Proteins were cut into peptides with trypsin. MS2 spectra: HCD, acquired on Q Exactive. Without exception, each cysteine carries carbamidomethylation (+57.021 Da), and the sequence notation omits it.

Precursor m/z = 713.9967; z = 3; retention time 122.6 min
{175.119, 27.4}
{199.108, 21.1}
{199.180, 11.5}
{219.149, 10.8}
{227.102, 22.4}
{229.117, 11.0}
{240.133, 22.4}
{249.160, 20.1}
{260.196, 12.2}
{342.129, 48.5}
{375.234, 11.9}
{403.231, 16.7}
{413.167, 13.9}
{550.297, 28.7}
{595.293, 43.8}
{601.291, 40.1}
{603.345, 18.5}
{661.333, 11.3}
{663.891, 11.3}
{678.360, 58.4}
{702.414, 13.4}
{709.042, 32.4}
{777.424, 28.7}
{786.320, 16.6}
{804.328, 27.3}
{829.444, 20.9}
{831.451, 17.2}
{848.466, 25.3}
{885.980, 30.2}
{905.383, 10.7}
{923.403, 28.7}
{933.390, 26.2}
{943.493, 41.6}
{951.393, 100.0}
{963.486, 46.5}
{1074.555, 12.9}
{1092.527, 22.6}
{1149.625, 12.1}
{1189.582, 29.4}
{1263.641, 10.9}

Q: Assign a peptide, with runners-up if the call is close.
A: EACRETGFPEDAVQFIDR - very strong, 99%

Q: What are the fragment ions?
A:
- 175.119: y1+
- 199.108: int PE-CO
- 227.102: int PE
- 229.117: int ID
- 342.129: int PED
- 403.231: y3+
- 413.167: int PEDA
- 550.297: y4+
- 595.293: y10++
- 661.333: y5-NH3+
- 678.360: y5+
- 777.424: y6+
- 786.320: b7-H2O+
- 804.328: b7+
- 848.466: y7+
- 923.403: a8+
- 933.390: b8-H2O+
- 951.393: b8+
- 963.486: y8+
- 1092.527: y9+
- 1189.582: y10+

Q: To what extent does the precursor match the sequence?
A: Using the theoretical m/z of 713.9970, one obtains an error of -0.4 ppm.

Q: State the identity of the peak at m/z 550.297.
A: Ion: y4+. m/z: 550.297. Corresponds to the last 4 residues (FIDR), charge 1+.

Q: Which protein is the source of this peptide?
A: Gamma-glutamyl phosphate reductase (proA, O67166), residues 163 to 180.

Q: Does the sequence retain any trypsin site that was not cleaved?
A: 1, on the C-terminal side of R4.